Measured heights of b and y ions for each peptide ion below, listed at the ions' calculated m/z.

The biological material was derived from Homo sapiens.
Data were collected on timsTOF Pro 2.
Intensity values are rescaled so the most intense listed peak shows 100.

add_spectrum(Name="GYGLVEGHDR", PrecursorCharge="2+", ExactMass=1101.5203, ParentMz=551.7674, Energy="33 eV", mz=np.array([278.114, 484.226, 613.269, 712.337, 825.421, 882.443]), intensity=np.array([25.5, 50.2, 31.7, 100.0, 49.0, 86.4]), annotation=["b_3", "y_4", "y_5", "y_6", "y_7", "y_8"])

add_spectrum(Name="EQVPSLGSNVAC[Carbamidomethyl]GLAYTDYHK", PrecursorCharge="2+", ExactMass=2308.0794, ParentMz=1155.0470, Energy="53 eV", mz=np.array([258.108, 454.230, 562.262, 654.346, 663.310, 711.367, 798.399, 826.373, 897.410, 1011.511, 1067.516, 1227.546, 1298.583, 1397.652, 1412.684]), intensity=np.array([90.7, 73.6, 71.3, 93.0, 41.1, 27.1, 59.7, 46.5, 85.3, 40.3, 66.7, 61.2, 55.8, 67.4, 100.0]), annotation=["b_2", "b_4", "y_4", "b_6", "y_5", "b_7", "b_8", "y_6", "y_7", "b_10", "y_9", "y_10", "y_11", "y_12", "b_14"])

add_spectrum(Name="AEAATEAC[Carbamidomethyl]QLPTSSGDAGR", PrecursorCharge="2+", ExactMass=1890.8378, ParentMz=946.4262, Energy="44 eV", mz=np.array([444.209, 475.226, 573.251, 644.289, 649.290, 750.338, 847.390, 932.378, 960.474, 1045.462, 1088.533, 1248.564, 1549.691]), intensity=np.array([64.7, 57.6, 26.2, 100.0, 76.2, 42.4, 49.0, 48.6, 45.2, 9.5, 41.9, 31.4, 33.8]), annotation=["b_5", "y_5", "b_6", "b_7", "y_7", "y_8", "y_9", "b_9", "y_10", "b_10", "y_11", "y_12", "y_15"])

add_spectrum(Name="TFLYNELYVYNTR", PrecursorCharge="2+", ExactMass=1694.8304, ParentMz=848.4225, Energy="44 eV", mz=np.array([249.123, 362.207, 390.210, 525.271, 553.273, 652.341, 815.405, 928.489, 1057.531, 1171.574, 1334.638, 1594.790]), intensity=np.array([84.2, 48.7, 36.0, 27.5, 54.9, 66.7, 100.0, 47.3, 39.2, 32.9, 28.4, 24.8]), annotation=["b_2", "b_3", "y_3", "b_4", "y_4", "y_5", "y_6", "y_7", "y_8", "y_9", "y_10", "y_12"])

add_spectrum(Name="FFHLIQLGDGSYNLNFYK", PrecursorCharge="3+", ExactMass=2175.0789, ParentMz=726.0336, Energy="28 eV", mz=np.array([432.203, 478.771, 481.243, 571.287, 608.311, 786.430, 798.414, 816.407, 899.514, 956.535, 961.478, 1048.510, 1105.531, 1277.580]), intensity=np.array([49.0, 100.0, 78.1, 89.6, 68.8, 35.4, 9.9, 29.7, 35.9, 65.6, 39.6, 46.4, 27.1, 40.6]), annotation=["b_3", "b_8++", "y_7++", "y_4", "b_11++", "b_6", "y_6", "y_14++", "b_7", "b_8", "y_7", "y_8", "y_9", "y_11"])

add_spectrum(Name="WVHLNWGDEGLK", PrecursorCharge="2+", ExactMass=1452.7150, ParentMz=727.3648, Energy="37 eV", mz=np.array([260.197, 286.155, 423.214, 446.261, 536.298, 561.288, 618.309, 804.389, 836.420, 918.432, 1008.469, 1031.516, 1168.575, 1267.643, 1307.617]), intensity=np.array([42.7, 43.1, 100.0, 90.9, 30.5, 41.1, 26.4, 52.3, 74.1, 48.2, 35.0, 43.7, 40.1, 34.0, 47.7]), annotation=["y_2", "b_2", "b_3", "y_4", "b_4", "y_5", "y_6", "y_7", "b_6", "y_8", "b_8", "y_9", "y_10", "y_11", "b_11"])

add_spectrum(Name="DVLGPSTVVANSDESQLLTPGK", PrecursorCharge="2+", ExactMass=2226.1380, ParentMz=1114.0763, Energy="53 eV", mz=np.array([301.187, 402.235, 515.319, 569.293, 628.403, 756.461, 769.409, 868.477, 939.515, 972.536, 1255.616, 1288.638, 1359.675, 1458.743]), intensity=np.array([86.3, 100.0, 7.5, 63.3, 34.2, 31.1, 59.0, 40.4, 25.5, 77.6, 49.7, 60.9, 45.3, 37.3]), annotation=["y_3", "y_4", "y_5", "b_6", "y_6", "y_7", "b_8", "b_9", "b_10", "y_9", "b_13", "y_12", "y_13", "y_14"])

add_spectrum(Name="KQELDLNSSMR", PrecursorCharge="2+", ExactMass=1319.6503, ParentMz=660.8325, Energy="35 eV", mz=np.array([257.161, 393.191, 480.223, 594.266, 614.314, 707.350, 822.377, 841.441, 935.461, 1064.504, 1192.563]), intensity=np.array([90.4, 63.0, 94.5, 57.5, 52.1, 74.0, 37.7, 87.0, 100.0, 51.4, 62.3]), annotation=["b_2", "y_3", "y_4", "y_5", "b_5", "y_6", "y_7", "b_7", "y_8", "y_9", "y_10"])

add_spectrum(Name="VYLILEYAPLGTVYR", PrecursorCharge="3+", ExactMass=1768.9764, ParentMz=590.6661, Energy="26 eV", mz=np.array([263.139, 338.182, 376.223, 403.232, 437.251, 438.751, 489.307, 520.282, 538.298, 595.320, 602.391, 641.346, 708.404, 731.434, 754.430, 805.457, 876.494, 894.497, 965.534, 1039.557, 1062.587, 1168.600]), intensity=np.array([21.7, 14.9, 45.2, 100.0, 22.8, 32.2, 24.7, 26.7, 14.9, 56.0, 18.8, 40.9, 22.5, 35.0, 22.3, 81.5, 22.8, 61.8, 32.8, 24.7, 9.1, 6.8]), annotation=["b_2", "y_2", "b_3", "y_7++", "y_3", "y_8++", "b_4", "y_9++", "y_4", "y_5", "b_5", "y_11++", "y_6", "b_6", "y_13++", "y_7", "y_8", "b_7", "b_8", "y_9", "b_9", "y_10"])